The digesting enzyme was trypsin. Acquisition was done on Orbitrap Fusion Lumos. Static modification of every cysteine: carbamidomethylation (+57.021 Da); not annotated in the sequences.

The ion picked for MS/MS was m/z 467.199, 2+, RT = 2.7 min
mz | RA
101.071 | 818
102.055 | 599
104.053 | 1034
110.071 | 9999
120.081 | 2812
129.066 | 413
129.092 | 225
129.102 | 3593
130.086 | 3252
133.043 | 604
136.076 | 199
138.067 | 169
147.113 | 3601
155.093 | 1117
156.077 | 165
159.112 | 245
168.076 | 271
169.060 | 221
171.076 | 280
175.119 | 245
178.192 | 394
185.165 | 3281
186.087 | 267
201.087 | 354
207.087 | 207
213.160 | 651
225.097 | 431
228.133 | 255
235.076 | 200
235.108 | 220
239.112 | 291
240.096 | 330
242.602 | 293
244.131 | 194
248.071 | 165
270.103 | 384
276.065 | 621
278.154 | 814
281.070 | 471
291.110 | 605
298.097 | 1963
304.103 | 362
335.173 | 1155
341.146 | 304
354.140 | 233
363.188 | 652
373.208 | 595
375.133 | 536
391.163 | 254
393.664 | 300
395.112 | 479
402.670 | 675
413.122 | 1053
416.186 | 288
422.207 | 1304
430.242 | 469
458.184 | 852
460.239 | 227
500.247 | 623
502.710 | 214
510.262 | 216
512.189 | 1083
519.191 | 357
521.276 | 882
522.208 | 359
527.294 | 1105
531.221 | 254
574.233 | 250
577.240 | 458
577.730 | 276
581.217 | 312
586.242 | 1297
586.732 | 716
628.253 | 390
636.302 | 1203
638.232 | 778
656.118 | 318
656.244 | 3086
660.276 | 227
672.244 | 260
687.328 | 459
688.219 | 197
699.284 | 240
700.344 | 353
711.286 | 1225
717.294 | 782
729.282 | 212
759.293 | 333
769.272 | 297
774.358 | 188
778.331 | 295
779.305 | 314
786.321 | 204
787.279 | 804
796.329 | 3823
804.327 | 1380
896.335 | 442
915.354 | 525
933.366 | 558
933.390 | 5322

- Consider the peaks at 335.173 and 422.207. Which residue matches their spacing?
  Delta = 87.034; match: serine (S) (residue mass 87.032).

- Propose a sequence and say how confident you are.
  HCDVSGMK
ID confidence: very strong
Close rivals: -

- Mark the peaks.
  * 110.071 = H immonium
* 933.390 = precursor+
* 796.329 = y7+
* 147.113 = y1+
* 129.102 = y1-H2O+
* 130.086 = y1-NH3+
* 656.244 = b6+
* 298.097 = b2+
* 422.207 = y4+
* 636.302 = y6+
* 335.173 = y3+
* 512.189 = b4+
* 413.122 = b3+
* 104.053 = M immonium
* 521.276 = y5+
* 278.154 = y2+
* 787.279 = b7+
* 638.232 = b6-H2O+
* 276.065 = internal CD
* 291.110 = b5-H2O++
* 133.043 = C(cam) immonium
* 375.133 = internal CDV
* 395.112 = b3-H2O+
* 628.253 = a6+
* 270.103 = a2+
* 759.293 = a7+
* 779.305 = y7-NH3+
* 581.217 = b5-H2O+
* 769.272 = b7-H2O+
* 778.331 = y7-H2O+
* 244.131 = internal VSG
* 248.071 = internal CD-CO

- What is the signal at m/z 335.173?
  At m/z 335.173 the ion is y3+, which denotes the last 3 residues (GMK), charge 1+.